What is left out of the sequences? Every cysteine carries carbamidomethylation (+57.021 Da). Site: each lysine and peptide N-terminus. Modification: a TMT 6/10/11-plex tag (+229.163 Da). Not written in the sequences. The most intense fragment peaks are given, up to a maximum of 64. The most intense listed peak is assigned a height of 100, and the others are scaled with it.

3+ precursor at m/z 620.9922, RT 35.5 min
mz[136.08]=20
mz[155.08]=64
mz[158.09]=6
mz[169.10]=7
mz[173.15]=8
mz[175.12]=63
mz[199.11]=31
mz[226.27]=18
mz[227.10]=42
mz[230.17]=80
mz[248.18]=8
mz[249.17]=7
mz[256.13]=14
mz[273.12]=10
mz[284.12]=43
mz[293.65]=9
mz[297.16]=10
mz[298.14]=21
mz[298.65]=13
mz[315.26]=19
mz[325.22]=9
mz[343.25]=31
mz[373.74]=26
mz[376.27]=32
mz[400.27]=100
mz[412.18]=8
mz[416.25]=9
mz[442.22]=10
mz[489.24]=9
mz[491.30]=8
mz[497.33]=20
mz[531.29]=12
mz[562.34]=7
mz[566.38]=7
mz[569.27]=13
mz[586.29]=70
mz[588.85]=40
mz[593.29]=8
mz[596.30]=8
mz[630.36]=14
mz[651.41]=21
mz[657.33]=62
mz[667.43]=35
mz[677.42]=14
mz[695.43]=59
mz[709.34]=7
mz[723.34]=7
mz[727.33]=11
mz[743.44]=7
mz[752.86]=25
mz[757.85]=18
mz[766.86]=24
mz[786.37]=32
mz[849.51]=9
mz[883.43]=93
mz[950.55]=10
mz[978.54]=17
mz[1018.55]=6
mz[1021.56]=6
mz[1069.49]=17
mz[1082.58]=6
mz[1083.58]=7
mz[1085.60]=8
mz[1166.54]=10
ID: LGPPTPGEPEAPAQDR
Est. probability: 99%
Other candidates: none
Elemental formula: C78[13C]4H130N21[15N]O27 | Error: -1.8 ppm | Matched intensity: 71% | Source protein: Zinc finger protein 385A (ZNF385A, Q96PM9) | Protein's organism: Homo sapiens
Annotation: 175.12 -> y1 +R, 489.24 -> y4 +AQD, 586.29 -> y5 +P, 293.65 -> y5++, 657.33 -> y6 +A, 786.37 -> y7 +E, 883.43 -> y8 +P, 442.22 -> y8++, 1069.49 -> y10 +GE, 1166.54 -> y11 +P, 343.25 -> b1 +L, 400.27 -> b2 +G, 497.33 -> b3 +P, 695.43 -> b5 +PT, 978.54 -> b8 +PGE, 158.09 -> y1-NH3, 273.12 -> y2-NH3, 569.27 -> y5-NH3, 677.42 -> b5-H2O, 315.26 -> a1, 667.43 -> a5, 950.55 -> a8, 155.08 -> internal-GP, 169.10 -> internal-AP, 199.11 -> internal-PT, 227.10 -> internal-EP, 256.13 -> internal-TPG, 284.12 -> internal-PGE, 297.16 -> internal-PAQ, 298.14 -> internal-PEA, 412.18 -> internal-PAQD, 230.17 -> intact tag

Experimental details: The sample analysed here came from Homo sapiens. The digesting enzyme was trypsin. Recorded with HCD fragmentation (instrument: Orbitrap Fusion).